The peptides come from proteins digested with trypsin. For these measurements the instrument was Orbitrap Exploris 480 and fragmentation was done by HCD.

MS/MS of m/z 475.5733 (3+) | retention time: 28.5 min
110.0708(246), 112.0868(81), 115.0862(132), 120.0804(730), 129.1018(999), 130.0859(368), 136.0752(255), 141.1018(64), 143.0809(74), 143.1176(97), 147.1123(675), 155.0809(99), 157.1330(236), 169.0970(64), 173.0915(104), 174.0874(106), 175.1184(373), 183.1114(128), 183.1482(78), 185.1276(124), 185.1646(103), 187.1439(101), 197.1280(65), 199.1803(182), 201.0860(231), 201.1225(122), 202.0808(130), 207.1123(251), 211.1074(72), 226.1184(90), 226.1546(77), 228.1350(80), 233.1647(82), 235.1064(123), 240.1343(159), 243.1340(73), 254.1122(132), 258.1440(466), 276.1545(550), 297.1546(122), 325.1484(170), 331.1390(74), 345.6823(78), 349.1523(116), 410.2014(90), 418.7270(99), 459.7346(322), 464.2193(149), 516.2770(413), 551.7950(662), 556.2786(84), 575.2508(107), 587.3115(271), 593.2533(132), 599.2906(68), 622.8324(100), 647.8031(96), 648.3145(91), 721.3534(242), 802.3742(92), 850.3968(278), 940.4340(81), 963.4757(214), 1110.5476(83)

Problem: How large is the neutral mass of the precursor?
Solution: 1423.698 Da, where the mass equals 3 times (m/z − 1.00728).

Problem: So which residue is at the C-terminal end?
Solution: Lysine (K).

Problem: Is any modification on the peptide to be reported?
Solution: No, none.

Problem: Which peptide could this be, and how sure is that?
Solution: INSFLEKEGMEK
Confidence: confident

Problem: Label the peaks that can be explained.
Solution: 120.0804 imm. F, 129.1018 y(1)-H2O, 130.0859 y(1)-NH3, 147.1123 y(1), 211.1074 b(2)-NH3, 228.1350 b(2), 258.1440 y(2)-H2O, 276.1545 y(2), 297.1546 b(3)-H2O, 331.1390 internal NSF-H2O, 349.1523 internal NSF, 464.2193 y(4), 575.2508 y(5)-H2O, 593.2533 y(5), 599.2906 y(10) 2+, 647.8031 y(11)-NH3 2+, 721.3534 y(6), 850.3968 y(7), 963.4757 y(8), 1110.5476 y(9)

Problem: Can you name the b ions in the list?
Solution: b2.

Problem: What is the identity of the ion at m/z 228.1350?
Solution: The peak at m/z 228.1350 comes from b(2), that is, the first 2 residues (IN), charge 1+.